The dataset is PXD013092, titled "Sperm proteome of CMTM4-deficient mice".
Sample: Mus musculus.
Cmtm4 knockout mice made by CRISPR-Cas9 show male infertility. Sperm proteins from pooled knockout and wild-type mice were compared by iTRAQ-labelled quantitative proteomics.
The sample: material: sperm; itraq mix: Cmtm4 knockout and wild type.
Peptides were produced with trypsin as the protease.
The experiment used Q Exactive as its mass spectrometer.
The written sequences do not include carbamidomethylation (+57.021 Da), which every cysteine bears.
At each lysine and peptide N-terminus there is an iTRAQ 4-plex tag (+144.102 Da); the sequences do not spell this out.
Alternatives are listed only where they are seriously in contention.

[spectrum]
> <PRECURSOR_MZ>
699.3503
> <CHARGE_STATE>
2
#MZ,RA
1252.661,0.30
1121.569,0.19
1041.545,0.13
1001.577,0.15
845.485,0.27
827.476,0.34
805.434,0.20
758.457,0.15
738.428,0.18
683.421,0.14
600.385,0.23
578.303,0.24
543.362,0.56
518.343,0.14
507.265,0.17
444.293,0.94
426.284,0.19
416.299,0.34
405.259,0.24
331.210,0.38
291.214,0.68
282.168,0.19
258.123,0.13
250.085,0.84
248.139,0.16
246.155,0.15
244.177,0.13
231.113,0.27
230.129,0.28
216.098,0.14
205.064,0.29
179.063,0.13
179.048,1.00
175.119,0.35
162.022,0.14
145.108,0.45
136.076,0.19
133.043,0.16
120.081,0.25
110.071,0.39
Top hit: VSIVGTGSVGM(ox)AC (99%)
Mods: oxidation on M11 | Monoisotopic mass: 1396.6812 Da | Protein: L-lactate dehydrogenase (Ldhal6b, Q8BVP2) | Location: 73-85 | Neutral mass: 1396.686 Da | Peptide ends: one end was not made by the enzyme
Labelled peaks:
179.048  y(1) +C
250.085  y(2) +A
244.177  b(1) +V
331.210  b(2) +S
444.293  b(3) +I
543.362  b(4) +V
600.385  b(5) +G
758.457  b(7) +TG
845.485  b(8) +S
1001.577  b(10) +VG
426.284  b(3)-H2O
683.421  b(6)-H2O
827.476  b(8)-H2O
416.299  a(3)
205.064  internal-GM(ox)
216.098  internal-GTG
133.043  C(cam) immonium
145.108  cleaved tag